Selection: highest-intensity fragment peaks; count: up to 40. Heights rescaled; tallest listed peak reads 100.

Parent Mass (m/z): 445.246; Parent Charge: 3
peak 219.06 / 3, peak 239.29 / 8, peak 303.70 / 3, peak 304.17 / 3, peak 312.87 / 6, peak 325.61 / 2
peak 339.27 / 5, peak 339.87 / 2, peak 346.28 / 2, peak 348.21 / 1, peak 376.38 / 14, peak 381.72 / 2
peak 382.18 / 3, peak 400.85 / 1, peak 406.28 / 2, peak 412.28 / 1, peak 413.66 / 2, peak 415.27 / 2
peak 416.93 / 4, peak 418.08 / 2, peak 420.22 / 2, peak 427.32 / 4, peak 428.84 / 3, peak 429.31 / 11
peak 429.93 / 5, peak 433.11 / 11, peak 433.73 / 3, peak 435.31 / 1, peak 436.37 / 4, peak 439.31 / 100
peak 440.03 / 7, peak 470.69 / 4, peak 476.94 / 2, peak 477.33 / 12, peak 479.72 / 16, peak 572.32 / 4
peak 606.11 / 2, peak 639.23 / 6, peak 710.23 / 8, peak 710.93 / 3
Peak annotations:
376.38: y1 +K(+229.16)
477.33: y2 +T
239.29: y2++
639.23: b3 +(+229.16)-M(+15.99)FD
710.23: b4 +A
429.31: b5++ +F
479.72: b6++ or y6++
439.31: p-H2O+++
Sequence: (+229.16)-M(+15.99)FDAFTK(+229.16)
How sure: 95%
Modifications: a TMT 6/10/11-plex tag on the N-terminus, oxidation on M1 and a TMT 6/10/11-plex tag on K7
Formula: C56[13C]8H98N10[15N]2O16S
Theoretical neutral mass: 1332.7154 Da
Explained intensity: 63%
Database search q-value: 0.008
Measured neutral mass: 1332.716 Da

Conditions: Species sampled: Paulinella chromatophora. Conditions of this sample: material: cells; channels: 10 differential centrifugation fractions plus whole cell lysate. Protein cleavage by trypsin. Note that the data were acquired on Orbitrap Fusion Lumos with CID fragmentation. Expect fragment mass errors of up to 0.5 m/z.